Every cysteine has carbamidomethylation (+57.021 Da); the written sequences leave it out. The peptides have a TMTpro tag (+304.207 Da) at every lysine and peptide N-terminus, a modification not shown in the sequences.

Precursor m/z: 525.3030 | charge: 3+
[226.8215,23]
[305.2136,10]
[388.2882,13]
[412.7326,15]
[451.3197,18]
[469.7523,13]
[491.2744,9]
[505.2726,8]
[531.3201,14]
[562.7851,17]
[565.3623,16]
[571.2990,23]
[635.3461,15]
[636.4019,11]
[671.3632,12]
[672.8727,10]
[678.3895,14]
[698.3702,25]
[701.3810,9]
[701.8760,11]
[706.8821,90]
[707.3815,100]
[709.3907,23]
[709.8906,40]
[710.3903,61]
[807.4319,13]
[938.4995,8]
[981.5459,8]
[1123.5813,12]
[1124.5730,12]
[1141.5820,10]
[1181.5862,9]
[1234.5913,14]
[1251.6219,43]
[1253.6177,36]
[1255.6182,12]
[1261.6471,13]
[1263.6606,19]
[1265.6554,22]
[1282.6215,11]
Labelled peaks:
y1 451.3197
y2 565.3623
y3 636.4019
b4^2 412.7326
b5 938.4995
b5^2 469.7523
b6^2 505.2726
b7 1123.5813
b2-17 531.3201
b3-17 678.3895
b4-17 807.4319
intact tag 305.2136
Assignment: RSFENANK
Confidence in the match: secure
Error: +0.1 ppm; Protein: peptidylprolyl isomerase (ppiD, Q6MRQ5); Stretches of unproven order: R1-E4

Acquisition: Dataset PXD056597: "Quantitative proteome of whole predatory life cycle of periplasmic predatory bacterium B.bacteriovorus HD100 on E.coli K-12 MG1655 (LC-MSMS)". organism=Bdellovibrio bacteriovorus HD100. Experimental condition: strain: HD100 and K-12 MG1655; material: cell pellet; genotype: wild type; medium: Ca/HEPES buffer. The peptides result from digestion with trypsin. Data acquired on Orbitrap Fusion Lumos.